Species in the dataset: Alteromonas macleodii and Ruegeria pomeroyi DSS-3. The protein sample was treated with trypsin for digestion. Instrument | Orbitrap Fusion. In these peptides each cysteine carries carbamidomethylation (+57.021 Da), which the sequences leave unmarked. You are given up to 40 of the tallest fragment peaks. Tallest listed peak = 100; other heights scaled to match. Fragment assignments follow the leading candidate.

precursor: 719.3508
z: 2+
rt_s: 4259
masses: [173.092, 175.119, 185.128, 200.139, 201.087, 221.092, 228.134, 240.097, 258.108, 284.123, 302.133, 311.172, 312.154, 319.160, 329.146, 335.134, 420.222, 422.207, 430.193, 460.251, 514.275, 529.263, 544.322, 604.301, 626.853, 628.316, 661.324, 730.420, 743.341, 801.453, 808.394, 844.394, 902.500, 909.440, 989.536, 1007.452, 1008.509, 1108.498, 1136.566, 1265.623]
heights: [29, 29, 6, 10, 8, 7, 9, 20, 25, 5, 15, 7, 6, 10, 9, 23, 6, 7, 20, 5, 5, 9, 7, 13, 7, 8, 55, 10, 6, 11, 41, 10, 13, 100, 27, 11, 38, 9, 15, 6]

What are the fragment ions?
{"y1 +R": 175.119, "y4 +GLD": 460.251, "y6 +GS": 604.301, "y7 +G": 661.324, "y8 +F": 808.394, "y9 +T": 909.440, "y10 +V": 1008.509, "y11 +Q": 1136.566, "b2 +TA": 173.092, "b3 +E": 302.133, "b4 +Q": 430.193, "b5 +V": 529.263, "b3-H2O": 284.123, "int. QV-CO": 200.139, "int. AE": 201.087, "int. QV": 228.134, "int. EQ-H2O": 240.097, "int. EQ": 258.108, "int. AEQ": 329.146}

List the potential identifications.
TAEQVTFGGSGLDR (99%)
Apparently also in the isolation window: IAFTYTDNPNGAR, charge 2, m/z 720.35; its peaks: b2 185.128, y5 514.275, y6 628.316, y7 743.341, y8 844.394, y9 1007.452, y10 1108.498